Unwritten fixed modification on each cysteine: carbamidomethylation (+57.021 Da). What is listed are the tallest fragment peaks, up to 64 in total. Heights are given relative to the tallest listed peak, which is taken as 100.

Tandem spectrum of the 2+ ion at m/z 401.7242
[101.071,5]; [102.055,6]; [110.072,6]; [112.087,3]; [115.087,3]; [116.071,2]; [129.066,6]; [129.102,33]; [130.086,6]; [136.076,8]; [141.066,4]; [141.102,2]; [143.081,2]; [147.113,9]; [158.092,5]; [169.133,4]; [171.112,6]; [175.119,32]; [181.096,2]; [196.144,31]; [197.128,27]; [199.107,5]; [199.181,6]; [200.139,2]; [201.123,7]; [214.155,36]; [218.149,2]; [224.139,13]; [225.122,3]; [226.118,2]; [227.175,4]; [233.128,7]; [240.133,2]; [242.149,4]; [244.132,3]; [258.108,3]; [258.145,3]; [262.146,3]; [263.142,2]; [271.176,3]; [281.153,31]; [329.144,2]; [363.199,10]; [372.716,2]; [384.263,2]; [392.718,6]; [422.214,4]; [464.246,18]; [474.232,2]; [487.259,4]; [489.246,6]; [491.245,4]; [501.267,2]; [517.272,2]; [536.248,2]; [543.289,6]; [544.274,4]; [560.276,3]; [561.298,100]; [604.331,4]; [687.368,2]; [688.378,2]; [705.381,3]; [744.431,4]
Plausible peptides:
1. QLPTTSR, high, 99%
PTMs: none
Theoretical neutral mass: 801.4345 Da
Precursor mass error: -0.8 ppm
Order not fixed by the main ion series: Q1-L2, T5-S6
Peak assignments:
mz,ion
101.071,a1
112.087,immonium R-NH3
158.092,y1-NH3
171.112,int PT-CO
175.119,y1
181.096,int PT-H2O
199.107,int PT
214.155,a2
224.139,b2-H2O
225.122,b2-NH3
242.149,b2
281.153,y5++
363.199,y3
392.718,precursor-H2O++
464.246,y4
543.289,y5-H2O
544.274,y5-NH3
561.298,y5

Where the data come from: The origin of the sample is Mus musculus. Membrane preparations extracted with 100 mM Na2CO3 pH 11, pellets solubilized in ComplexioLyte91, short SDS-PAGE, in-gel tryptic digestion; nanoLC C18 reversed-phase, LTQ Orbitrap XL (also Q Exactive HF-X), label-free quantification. Sample details: genotype: wild type; material: spleen; extract: integral membrane fraction (carbonate-extracted); time: adult. The protease used was trypsin.